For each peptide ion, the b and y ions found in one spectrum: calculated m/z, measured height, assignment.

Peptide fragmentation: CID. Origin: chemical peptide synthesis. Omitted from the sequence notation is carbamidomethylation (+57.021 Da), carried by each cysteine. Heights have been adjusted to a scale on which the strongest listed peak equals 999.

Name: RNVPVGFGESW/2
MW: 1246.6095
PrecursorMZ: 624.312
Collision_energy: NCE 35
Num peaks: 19
205.097 230 y1
271.151 90 b2
292.129 490 y2
370.220 789 b3
385.719 10 b7^2+
414.230 30 b8^2+
421.172 50 y3
467.272 30 b4
478.193 529 y4
522.267 350 b10^2+
566.341 899 b5
682.283 659 y6
770.431 999 b7
781.352 20 y7
827.452 80 b8
878.404 919 y8
956.495 500 b9
977.473 30 y9
1043.527 420 b10

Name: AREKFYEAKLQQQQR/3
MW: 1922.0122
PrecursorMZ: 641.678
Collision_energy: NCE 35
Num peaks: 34
228.146 20 b2
303.178 40 y2
357.188 30 b3
398.211 20 b6^2+
400.722 30 y6^2+
431.236 120 y3
462.732 30 b7^2+
464.770 140 y7^2+
485.283 40 b4
498.251 120 b8^2+
500.288 579 y8^2+
559.295 370 y4
562.298 430 b9^2+
564.810 20 y9^2+
618.840 350 b10^2+
632.352 40 b5
682.870 200 b11^2+
687.353 729 y5
719.875 40 y11^2+
746.899 110 b12^2+
783.923 90 y12^2+
795.415 80 b6
800.437 999 y6
810.928 60 b13^2+
848.444 110 y13^2+
874.958 140 b14^2+
924.457 490 b7
926.495 40 y14^2+
928.532 120 y7
995.495 290 b8
999.569 70 y8
1123.589 70 b9
1128.612 10 y9
1236.674 10 b10

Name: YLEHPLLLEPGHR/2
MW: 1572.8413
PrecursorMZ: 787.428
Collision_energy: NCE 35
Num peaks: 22
369.199 20 y3
406.197 20 b3
466.252 390 y4
467.777 60 y8^2+
516.303 60 y9^2+
543.256 240 b4
584.833 150 y10^2+
595.295 130 y5
640.309 50 b5
649.354 60 y11^2+
705.896 30 y12^2+
708.379 140 y6
753.393 60 b6
821.463 100 y7
866.477 90 b7
934.547 90 y8
979.561 110 b8
1031.600 999 y9
1108.604 290 b9
1168.659 50 y10
1297.701 20 y11
1399.737 40 b12

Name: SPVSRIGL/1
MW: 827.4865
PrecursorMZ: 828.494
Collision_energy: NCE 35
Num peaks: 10
284.160 150 b3
302.207 20 y3
371.193 70 b4
458.309 90 y4
527.294 999 b5
545.341 210 y5
640.378 160 b6
644.409 200 y6
697.399 310 b7
741.462 90 y7

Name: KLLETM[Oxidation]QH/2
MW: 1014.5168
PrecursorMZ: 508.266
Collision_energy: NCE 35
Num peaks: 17
156.077 200 y1
242.186 125 b2
242.660 25 b4^2+
266.613 37 y4^2+
284.135 37 y2
355.270 137 b3
387.676 25 y6^2+
431.171 100 y3
444.218 25 y7^2+
484.313 175 b4
532.218 412 y4
585.361 50 b5
661.261 362 y5
732.396 62 b6
774.345 999 y6
860.455 400 b7
887.429 674 y7

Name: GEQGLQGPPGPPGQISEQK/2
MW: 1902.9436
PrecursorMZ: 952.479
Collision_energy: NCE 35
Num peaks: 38
275.171 20 y2
315.130 20 b3
404.214 30 y3
485.235 90 b5
491.246 210 y4
492.261 10 y9^2+
569.299 20 y11^2+
604.330 110 y5
613.294 170 b6
617.825 60 y12^2+
646.336 30 y13^2+
670.315 160 b7
710.365 50 y14^2+
732.389 20 y6
767.368 90 b8
789.410 50 y7
795.418 120 y16^2+
859.447 100 y17^2+
864.421 30 b9
886.463 160 y8
921.442 420 b10
923.968 20 y18^2+
983.516 370 y9
1018.495 70 b11
1040.537 180 y10
1115.548 30 b12
1137.590 160 y11
1172.569 30 b13
1234.643 889 y12
1291.664 999 y13
1300.628 120 b14
1413.712 300 b15
1419.723 160 y14
1500.744 100 b16
1532.807 20 y15
1589.828 40 y16
1629.787 90 b17
1757.845 50 b18

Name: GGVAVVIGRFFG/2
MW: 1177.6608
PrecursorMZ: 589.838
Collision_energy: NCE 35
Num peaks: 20
214.119 20 b3
223.108 130 y2
285.156 60 b4
370.176 110 y3
384.224 160 b5
405.253 90 b9^2+
478.787 270 b10^2+
483.293 260 b6
526.277 140 y4
552.322 999 b11^2+
561.327 20 y11^2+
583.299 370 y5
596.377 100 b7
653.398 120 b8
696.383 260 y6
795.451 250 y7
809.499 260 b9
894.520 50 y8
956.568 549 b10
965.557 20 y9

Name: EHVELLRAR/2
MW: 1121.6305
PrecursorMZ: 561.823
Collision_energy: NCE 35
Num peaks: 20
175.119 160 y1
246.156 40 y2
248.114 20 b4^2+
267.109 100 b2
314.716 10 y5^2+
366.177 120 b3
379.238 20 y6^2+
402.257 30 y3
428.772 60 y7^2+
474.767 40 b8^2+
495.220 100 b4
497.301 999 y8^2+
515.341 70 y4
608.304 20 b5
628.425 180 y5
721.388 40 b6
757.468 80 y6
856.536 70 y7
877.489 50 b7
948.526 110 b8

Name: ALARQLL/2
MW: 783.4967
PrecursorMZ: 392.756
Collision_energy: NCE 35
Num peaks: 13
132.102 150 y1
185.128 290 b2
245.186 70 y2
256.166 40 b3
270.666 10 b5^2+
327.208 450 b6^2+
357.237 60 y6^2+
373.245 30 y3
412.267 40 b4
529.346 90 y4
540.325 130 b5
600.383 999 y5
653.409 619 b6

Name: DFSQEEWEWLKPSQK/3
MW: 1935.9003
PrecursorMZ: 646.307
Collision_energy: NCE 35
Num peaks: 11
263.103 60 b2
350.135 20 b3
443.761 20 y7^2+
459.256 20 y4
508.282 20 y8^2+
601.322 70 y9^2+
607.236 10 b5
665.843 100 y10^2+
730.364 210 y11^2+
794.394 140 y12^2+
837.910 999 y13^2+

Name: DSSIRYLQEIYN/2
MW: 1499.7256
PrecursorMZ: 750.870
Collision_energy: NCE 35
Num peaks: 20
296.124 240 y2
409.208 40 y3
538.251 90 y4
546.770 170 b9^2+
559.283 60 b5
603.312 350 b10^2+
606.325 40 y9^2+
649.841 40 y10^2+
666.309 120 y5
684.843 999 b11^2+
693.357 60 y11^2+
722.347 170 b6
779.393 20 y6
835.431 140 b7
942.457 50 y7
963.489 200 b8
1092.532 210 b9
1098.558 40 y8
1205.616 749 b10
1368.679 50 b11